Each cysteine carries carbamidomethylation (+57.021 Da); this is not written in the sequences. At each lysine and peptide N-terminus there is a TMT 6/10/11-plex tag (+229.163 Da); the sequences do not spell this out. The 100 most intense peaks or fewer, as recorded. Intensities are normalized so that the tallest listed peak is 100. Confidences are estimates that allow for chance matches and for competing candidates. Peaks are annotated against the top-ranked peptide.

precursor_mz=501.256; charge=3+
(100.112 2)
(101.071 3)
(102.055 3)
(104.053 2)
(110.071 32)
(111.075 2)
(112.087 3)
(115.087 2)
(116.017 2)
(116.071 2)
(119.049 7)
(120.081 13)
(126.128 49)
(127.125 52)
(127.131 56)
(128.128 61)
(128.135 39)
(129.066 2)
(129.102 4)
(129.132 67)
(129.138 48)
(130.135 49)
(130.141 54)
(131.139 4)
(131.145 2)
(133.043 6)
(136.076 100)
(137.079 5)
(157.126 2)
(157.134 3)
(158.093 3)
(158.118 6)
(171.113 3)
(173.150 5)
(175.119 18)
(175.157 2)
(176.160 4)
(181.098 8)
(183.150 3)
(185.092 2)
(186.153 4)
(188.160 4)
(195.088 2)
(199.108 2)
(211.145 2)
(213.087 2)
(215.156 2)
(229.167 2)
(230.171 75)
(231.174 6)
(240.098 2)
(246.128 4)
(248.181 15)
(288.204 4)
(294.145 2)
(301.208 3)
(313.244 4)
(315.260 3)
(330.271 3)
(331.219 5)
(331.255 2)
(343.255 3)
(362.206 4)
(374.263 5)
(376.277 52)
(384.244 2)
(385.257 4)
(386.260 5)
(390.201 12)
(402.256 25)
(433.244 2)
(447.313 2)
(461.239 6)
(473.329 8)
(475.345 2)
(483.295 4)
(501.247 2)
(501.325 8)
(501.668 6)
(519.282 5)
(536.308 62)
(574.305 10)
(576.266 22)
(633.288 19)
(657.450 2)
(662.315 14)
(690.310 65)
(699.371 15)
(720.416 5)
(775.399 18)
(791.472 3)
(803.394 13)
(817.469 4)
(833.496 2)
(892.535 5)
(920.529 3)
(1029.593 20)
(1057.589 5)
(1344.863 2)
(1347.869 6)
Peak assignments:
376.277,y1
536.308,y2
699.371,y3
390.201,b1
461.239,b2
576.266,b3
633.288,b4
690.310,b5
803.394,b6
519.282,y2-NH3
362.206,a1
433.244,a2
662.315,a5
775.399,a6
171.113,internal GL
133.043,imm C(cam)
136.076,imm Y
230.171,cleaved tag
126.128,tag reporter
127.125,tag reporter
127.131,tag reporter
128.128,tag reporter
128.135,tag reporter
129.132,tag reporter
129.138,tag reporter
130.135,tag reporter
130.141,tag reporter
131.139,tag reporter
131.145,tag reporter
137.079,imm Y iso1
231.174,cleaved tag iso1
Proposed sequence: CADGGLYCK (firm)
Mods: only the fixed ones | Elemental formula: C58[13C]8H106N14[15N]2O19S2 | Matched intensity: 74% | Backbone bonds with an ion: 8 of 8 | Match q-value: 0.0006 | Protein's organism: Homo sapiens

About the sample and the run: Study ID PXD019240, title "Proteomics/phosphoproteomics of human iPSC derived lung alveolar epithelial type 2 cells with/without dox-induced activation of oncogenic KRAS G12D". The origin of the sample is Homo sapiens. Recorded for this sample: strain: iPSC line with NKX2-1 GFP and SFTPC tdTomato reporters; material: iPSC-derived alveolar epithelial type 2 cells; genotype: doxycycline-inducible KRAS G12D in AAVS1; extract: whole proteome; tmt mix: doxycycline vs vehicle. Cleavage enzyme: trypsin. Which instrument? Q Exactive HF-X. Processing: isotope clusters collapsed and converted to charge 1; other peaks left as measured.